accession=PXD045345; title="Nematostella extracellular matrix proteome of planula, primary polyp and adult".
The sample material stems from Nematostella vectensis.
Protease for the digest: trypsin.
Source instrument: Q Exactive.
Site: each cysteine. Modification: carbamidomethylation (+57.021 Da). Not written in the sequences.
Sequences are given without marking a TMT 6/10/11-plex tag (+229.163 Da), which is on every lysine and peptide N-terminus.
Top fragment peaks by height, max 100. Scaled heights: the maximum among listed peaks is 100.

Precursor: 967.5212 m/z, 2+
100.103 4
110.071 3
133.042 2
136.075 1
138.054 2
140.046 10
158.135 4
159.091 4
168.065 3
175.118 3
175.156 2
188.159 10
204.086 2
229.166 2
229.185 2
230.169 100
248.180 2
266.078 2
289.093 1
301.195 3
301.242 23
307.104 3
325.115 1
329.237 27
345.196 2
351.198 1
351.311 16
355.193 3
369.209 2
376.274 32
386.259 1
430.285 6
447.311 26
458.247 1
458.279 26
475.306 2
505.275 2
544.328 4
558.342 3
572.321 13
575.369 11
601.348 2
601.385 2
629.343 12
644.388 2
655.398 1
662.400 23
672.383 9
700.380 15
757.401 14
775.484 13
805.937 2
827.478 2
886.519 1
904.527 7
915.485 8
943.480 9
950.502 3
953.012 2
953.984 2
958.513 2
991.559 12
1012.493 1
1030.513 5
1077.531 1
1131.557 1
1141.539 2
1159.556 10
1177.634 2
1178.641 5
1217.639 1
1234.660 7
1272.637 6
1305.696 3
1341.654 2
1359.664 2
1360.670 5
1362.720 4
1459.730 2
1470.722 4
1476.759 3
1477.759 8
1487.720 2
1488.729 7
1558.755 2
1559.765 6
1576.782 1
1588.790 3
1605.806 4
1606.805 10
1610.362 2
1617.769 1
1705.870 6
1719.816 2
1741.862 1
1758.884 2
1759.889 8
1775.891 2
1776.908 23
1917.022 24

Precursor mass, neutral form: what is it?
1933.028 Da, found by subtracting 1.00728 from the m/z and multiplying the difference by 2.

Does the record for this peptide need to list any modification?
None.

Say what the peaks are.
376.274 = y1, 447.311 = y2, 575.369 = y3, 662.400 = y4, 775.484 = y5, 904.527 = y6, 991.559 = y7, 1177.634 = y8, 1234.660 = y9, 1305.696 = y10, 1362.720 = y11, 1476.759 = y12, 1605.806 = y13, 329.237 = b1, 458.279 = b2, 572.321 = b3, 629.343 = b4, 700.380 = b5, 757.401 = b6, 943.480 = b7, 1030.513 = b8, 1159.556 = b9, 1272.637 = b10, 1359.664 = b11, 1487.720 = b12, 1558.755 = b13, 558.342 = y3-NH3, 644.388 = y4-H2O, 886.519 = y6-H2O, 1217.639 = y9-NH3, 1459.730 = y12-NH3, 1012.493 = b8-H2O, 1141.539 = b9-H2O, 1341.654 = b11-H2O, 301.242 = a1, 430.285 = a2, 544.328 = a3, 601.348 = a4, 672.383 = a5, 915.485 = a7, 1131.557 = a9, 958.513 = p-H2O(2+), 159.091 = immonium W, 230.169 = whole tag

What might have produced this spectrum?
  VENGAGWSELSQAK (very high, 99%)